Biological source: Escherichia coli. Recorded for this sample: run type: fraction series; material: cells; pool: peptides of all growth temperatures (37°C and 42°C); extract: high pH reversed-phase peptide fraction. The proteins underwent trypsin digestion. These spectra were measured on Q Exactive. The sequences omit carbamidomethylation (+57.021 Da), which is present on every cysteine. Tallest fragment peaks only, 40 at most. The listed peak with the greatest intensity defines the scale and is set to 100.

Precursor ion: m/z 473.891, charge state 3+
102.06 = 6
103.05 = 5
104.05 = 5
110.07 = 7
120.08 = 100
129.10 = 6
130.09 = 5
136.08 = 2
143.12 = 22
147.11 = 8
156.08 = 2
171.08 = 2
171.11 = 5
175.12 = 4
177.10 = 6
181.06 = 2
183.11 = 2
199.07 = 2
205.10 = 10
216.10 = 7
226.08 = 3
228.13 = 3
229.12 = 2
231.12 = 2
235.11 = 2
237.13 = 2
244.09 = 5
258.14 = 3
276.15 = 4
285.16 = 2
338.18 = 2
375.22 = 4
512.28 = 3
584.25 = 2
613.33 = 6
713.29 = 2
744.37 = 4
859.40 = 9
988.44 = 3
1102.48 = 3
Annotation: {"102.06": "imm. E", "104.05": "imm. M", "110.07": "imm. H", "120.08": "imm. F", "129.10": "y1-H2O+", "130.09": "y1-NH3+", "143.12": "int GI-CO", "147.11": "y1+", "171.11": "int GI", "177.10": "a2+", "205.10": "b2+", "216.10": "int NE-CO", "226.08": "int NE-H2O", "228.13": "int IN", "229.12": "int VE", "237.13": "int HV", "244.09": "int NE", "258.14": "y2-H2O+", "276.15": "y2+", "285.16": "int GIN", "338.18": "int THV", "375.22": "y3+", "512.28": "y4+", "613.33": "y5+", "744.37": "y6+", "859.40": "y7+", "988.44": "y8+", "1102.48": "y9+"}
Leading candidate: FGINEN[+0.9840]MTHVEK (confidence 0.98)
Modified residues: deamidation on N6
Calculated monoisotopic mass: 1418.6500 Da
Explained intensity: 90%
Species: Escherichia coli
Measured neutral mass: 1418.651 Da
Order not fixed by the main ion series: F1-G2